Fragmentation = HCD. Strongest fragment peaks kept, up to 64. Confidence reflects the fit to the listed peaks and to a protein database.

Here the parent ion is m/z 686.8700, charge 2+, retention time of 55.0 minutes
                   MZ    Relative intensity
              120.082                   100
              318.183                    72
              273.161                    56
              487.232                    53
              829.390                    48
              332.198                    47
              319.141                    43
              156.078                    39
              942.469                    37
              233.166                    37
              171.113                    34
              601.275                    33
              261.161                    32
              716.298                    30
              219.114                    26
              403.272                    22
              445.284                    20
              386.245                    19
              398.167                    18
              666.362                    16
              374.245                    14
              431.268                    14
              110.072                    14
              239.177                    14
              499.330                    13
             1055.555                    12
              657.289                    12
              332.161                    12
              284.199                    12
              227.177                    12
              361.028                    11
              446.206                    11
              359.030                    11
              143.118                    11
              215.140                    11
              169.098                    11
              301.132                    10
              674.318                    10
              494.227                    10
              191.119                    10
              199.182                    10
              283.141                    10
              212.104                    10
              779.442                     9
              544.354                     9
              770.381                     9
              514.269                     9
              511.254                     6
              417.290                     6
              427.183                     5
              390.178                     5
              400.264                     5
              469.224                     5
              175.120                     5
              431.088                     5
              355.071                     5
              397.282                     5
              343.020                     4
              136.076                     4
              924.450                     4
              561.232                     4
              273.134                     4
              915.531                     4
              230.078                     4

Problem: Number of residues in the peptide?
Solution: A total of 12 residues.

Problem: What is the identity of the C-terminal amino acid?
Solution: Histidine (H)

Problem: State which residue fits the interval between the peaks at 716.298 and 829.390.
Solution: The residue mass of leucine or isoleucine (L/I) is 113.084, which matches the gap of 113.092.

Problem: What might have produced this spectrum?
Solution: VAFLLLDNPAYH
P(correct): 0.99

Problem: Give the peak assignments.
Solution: [(156.08, "y1"), (319.14, "y2"), (390.18, "y3"), (487.23, "y4"), (601.28, "y5"), (716.30, "y6"), (829.39, "y7"), (942.47, "y8"), (1055.56, "y9"), (171.11, "b2"), (318.18, "b3"), (431.27, "b4"), (544.35, "b5"), (301.13, "y2-H2O"), (469.22, "y4-H2O"), (924.45, "y8-H2O"), (143.12, "a2"), (403.27, "a4"), (169.10, "internal-PA"), (191.12, "internal-AF-CO"), (199.18, "internal-LL-CO"), (212.10, "internal-NP"), (219.11, "internal-AF"), (227.18, "internal-LL"), (230.08, "internal-DN"), (233.17, "internal-FL-CO"), (261.16, "internal-FL"), (283.14, "internal-NPA"), (332.16, "internal-PAY"), (332.20, "internal-AFL"), (374.25, "internal-FLL"), (398.17, "internal-DNPA"), (445.28, "internal-AFLL"), (446.21, "internal-NPAY"), (110.07, "immonium H"), (120.08, "immonium F"), (136.08, "immonium Y")]

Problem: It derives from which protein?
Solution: Intraflagellar transport protein 70B (IFT70B, Q8N4P2), residues 101 to 112 (other genes whose proteins hold it: 1).

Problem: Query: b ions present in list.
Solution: b2, b3, b4 and b5.